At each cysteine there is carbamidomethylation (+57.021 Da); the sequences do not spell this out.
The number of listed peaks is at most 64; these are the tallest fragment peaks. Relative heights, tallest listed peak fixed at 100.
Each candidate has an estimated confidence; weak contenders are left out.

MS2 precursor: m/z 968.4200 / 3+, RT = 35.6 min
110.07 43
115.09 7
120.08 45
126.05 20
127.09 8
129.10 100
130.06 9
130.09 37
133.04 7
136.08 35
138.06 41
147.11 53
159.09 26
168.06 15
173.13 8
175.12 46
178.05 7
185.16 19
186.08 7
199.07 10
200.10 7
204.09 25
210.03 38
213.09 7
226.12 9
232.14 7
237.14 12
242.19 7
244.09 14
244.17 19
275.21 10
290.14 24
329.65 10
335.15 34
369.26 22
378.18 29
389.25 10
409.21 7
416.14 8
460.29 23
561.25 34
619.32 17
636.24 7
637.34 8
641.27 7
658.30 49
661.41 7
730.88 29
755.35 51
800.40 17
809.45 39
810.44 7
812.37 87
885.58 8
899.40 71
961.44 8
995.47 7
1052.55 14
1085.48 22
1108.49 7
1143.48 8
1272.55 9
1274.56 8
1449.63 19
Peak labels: 110.07: imm(H), 133.04: imm(C(cam)), 136.08: imm(Y), 159.09: imm(W), 175.12: y1, 329.65: y5++, 335.15: y2, 378.18: y6++, 416.14: int. NDEG, 561.25: y4, 619.32: b6-H2O, 637.34: b6, 641.27: y5-NH3, 658.30: y5, 755.35: y6, 800.40: b7, 812.37: y7, 899.40: y8, 1085.48: y9
Likeliest peptide: IGEHSIYCTVNNDEGEWSGPPPECR (confidence 90%)
Modified residues: only the fixed ones
Elemental formula: C122H179N35O44S2
Calculated mass: 2902.2287 Da
Explained intensity: 43%
Backbone bonds with an ion: 10 of 24
Protein: Complement decay-accelerating factor (CD55, P08174)
Location: 260-284
Stretches of unproven order: I1-I6, C8-E16, P22-E23

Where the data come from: Organism of origin: Homo sapiens. Conditions of this sample: material: ejaculated spermatozoa. Fragmentation method: HCD.